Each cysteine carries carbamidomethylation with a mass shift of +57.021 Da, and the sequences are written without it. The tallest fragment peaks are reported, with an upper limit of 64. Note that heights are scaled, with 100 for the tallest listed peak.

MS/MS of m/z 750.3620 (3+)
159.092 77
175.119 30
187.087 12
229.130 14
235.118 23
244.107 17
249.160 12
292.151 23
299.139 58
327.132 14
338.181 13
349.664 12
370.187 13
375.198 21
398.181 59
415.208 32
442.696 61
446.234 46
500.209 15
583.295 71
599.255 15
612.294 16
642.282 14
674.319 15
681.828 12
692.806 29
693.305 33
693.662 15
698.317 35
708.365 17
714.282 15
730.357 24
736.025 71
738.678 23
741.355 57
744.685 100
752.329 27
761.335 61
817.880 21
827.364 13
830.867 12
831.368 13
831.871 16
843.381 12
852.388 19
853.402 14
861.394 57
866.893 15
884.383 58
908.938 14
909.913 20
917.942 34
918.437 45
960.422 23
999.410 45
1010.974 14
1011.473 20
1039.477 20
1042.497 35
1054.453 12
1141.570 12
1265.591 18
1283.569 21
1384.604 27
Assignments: {"159.092": "immonium W", "175.119": "y1", "229.130": "b2", "244.107": "internal GW", "292.151": "y5++", "338.181": "internal SLH", "349.664": "y6++", "375.198": "y3", "398.181": "b3-NH3", "415.208": "b3", "442.696": "y8++", "446.234": "y4", "500.209": "y9++", "583.295": "y5", "612.294": "y17+++", "642.282": "y12++", "674.319": "y18+++", "692.806": "y13++", "693.305": "y13++ M+1", "698.317": "y6", "744.685": "precursor-NH3+++", "752.329": "y14-H2O++", "761.335": "y14++", "817.880": "y15++", "827.364": "y7", "852.388": "y16-H2O++", "861.394": "y16++", "884.383": "y8", "908.938": "y17-H2O++", "917.942": "y17++", "918.437": "y17++ M+1", "999.410": "y9", "1010.974": "y18++", "1011.473": "y18++ M+1", "1039.477": "y19++", "1283.569": "y12", "1384.604": "y13"}
Proposed peptide: [Carbamyl]-KGWLSLHTGNLDGEDHAAER [confident]
Mods: carbamylation on the N-terminus
Molecular formula: C95H145N31O33
Mass error: +0.9 ppm
Matched intensity: 68%
Bond coverage: 16 of 19
Organism: Homo sapiens
Precursor neutral mass: 2248.064 Da
Residues whose order the peaks leave open: G9-L11, A18-E19

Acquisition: This sample is of Homo sapiens origin. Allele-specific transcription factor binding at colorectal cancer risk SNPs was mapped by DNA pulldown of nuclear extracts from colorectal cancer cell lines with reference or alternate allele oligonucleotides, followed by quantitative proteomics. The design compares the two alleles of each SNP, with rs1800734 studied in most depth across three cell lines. Experimental condition: strain: LoVo. The proteins underwent trypsin digestion. Fragmentation technique: HCD.